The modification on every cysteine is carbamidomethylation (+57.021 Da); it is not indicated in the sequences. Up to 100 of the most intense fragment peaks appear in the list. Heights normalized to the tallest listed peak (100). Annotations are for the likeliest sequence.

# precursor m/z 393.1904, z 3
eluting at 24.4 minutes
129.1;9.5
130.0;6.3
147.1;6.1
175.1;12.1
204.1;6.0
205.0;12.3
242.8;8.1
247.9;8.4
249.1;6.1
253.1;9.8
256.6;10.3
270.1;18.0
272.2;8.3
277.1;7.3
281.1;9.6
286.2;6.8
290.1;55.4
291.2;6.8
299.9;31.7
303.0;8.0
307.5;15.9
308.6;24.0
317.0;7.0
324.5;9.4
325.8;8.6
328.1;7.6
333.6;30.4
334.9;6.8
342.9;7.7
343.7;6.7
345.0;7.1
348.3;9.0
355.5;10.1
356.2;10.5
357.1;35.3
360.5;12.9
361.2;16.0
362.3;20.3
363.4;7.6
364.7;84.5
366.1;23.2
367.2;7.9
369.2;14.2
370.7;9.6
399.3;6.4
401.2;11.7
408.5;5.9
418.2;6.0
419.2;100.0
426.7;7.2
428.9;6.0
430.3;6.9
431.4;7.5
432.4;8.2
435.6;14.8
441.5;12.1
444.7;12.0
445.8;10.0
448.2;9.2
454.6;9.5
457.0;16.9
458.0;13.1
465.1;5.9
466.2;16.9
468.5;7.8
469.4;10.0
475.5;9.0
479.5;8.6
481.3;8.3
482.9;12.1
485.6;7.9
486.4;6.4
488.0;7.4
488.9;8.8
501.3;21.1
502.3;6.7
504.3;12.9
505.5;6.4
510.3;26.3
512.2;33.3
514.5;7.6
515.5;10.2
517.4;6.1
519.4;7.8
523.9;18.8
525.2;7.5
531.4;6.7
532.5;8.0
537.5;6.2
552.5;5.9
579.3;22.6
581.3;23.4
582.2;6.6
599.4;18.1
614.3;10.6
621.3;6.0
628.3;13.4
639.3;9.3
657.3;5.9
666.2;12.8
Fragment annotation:
175.1 y1
290.1 y2
419.2 y3
579.3 y4
666.2 y5
333.6 y5++
270.1 b2
512.2 b4
599.4 b5
299.9 b5++
444.7 b7++
401.2 y3-H2O
253.1 b2-NH3
Best match: LRLESCEDR (99%)
Mods: only the fixed ones
Chemical formula: C46H80N16O18S
Calculated mass: 1176.5557 Da
Precursor error: -5.4 ppm
Explained intensity: 28%
Bond coverage: 6 of 8

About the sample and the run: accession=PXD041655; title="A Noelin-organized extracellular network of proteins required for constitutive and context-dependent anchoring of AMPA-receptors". Species listed for the study: Mus musculus and Rattus norvegicus. The study asks how secreted Noelin (olfactomedin) proteins organize an extracellular network that anchors AMPA-type glutamate receptors. Solubilized brain membrane fractions from wild-type and Noelin knockout mice were affinity-purified with antibodies against Noelin-1, a His tag or the AMPA receptor subunits GluA1-4, and the co-purified proteins were identified by mass spectrometry. Conditions of this sample: method: Orbitrap Elite, nanoLC-MS/MS, CID top-10, positive; genotype: wild type; treatment: affinity purification with anti-GluA1-4 antibody mix. Proteolytic enzyme: trypsin. Fragmentation technique: CID. MS2 resolution: low (0.5 m/z tolerance).